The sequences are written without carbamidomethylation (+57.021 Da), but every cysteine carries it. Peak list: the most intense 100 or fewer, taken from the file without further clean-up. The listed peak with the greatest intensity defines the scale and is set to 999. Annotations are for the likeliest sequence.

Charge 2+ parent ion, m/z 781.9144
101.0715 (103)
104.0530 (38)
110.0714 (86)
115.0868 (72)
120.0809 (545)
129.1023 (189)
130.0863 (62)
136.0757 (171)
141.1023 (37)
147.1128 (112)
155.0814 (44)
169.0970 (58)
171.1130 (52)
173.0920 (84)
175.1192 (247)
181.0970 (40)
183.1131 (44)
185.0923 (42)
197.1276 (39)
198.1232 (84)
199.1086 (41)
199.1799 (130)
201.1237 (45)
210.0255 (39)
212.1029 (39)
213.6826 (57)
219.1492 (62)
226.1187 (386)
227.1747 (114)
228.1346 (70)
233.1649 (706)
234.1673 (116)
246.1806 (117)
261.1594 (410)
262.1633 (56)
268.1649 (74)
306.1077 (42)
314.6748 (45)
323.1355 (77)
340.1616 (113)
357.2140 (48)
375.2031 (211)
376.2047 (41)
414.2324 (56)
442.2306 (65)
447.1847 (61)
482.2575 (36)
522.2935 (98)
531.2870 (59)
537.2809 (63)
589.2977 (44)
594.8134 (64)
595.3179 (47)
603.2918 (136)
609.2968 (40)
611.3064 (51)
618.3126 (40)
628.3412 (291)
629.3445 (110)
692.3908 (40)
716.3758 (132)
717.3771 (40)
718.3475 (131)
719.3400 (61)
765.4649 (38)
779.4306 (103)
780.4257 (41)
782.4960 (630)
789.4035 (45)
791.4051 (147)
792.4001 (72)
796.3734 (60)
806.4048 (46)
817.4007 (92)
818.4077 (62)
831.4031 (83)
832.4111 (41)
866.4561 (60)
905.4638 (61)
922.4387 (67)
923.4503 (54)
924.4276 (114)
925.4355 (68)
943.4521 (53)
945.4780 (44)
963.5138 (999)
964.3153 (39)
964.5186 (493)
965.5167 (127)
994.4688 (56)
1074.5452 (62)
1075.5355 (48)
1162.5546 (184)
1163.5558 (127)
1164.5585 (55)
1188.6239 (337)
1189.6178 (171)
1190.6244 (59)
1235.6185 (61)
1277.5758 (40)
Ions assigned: 147.1128 = y1 +K | 246.1806 = y2 +V | 522.2935 = y4 +FE | 692.3908 = y6 +GL | 779.4306 = y7 +S | 866.4561 = y8 +S | 963.5138 = y9 +P | 482.2575 = y9^2 | 594.8134 = y11^2 +PQ | 261.1594 = b2 +FI | 375.2031 = b3 +N | 1188.6239 = b11 | 129.1023 = y1-H2O | 130.0863 = y1-NH3 | 357.2140 = y3-H2O | 1074.5452 = y10-NH3 | 537.2809 = y10-H2O^2 | 233.1649 = a2 | 171.1130 = GL internal | 185.0923 = PS internal | 198.1232 = PQ-CO internal | 212.1029 = NP internal | 226.1187 = PQ internal | 228.1346 = IN internal | 340.1616 = NPQ internal | 442.2306 = PSSGL internal | 589.2977 = PSSGLF internal | 101.0715 = imm(Q) | 120.0809 = imm(F) | 234.1673 = a2 13C | 262.1633 = b2 13C | 376.2047 = b3 13C | 595.3179 = y11^2 13C | 964.5186 = y9 13C | 965.5167 = y9 13C2 | 1189.6178 = b11 13C | 1190.6244 = b11 13C2
ID: FINPQPSSGLFEVK 99%
Modified residues: none; Chemical formula: C73H111N17O21; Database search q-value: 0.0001; Order not fixed by the main ion series: F1-I2, P4-Q5, G9-L10

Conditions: The sample originates from Dreissena rostriformis bugensis. The sample: material: digestive gland. The sample was digested using trypsin. Data acquired on Q Exactive HF-X.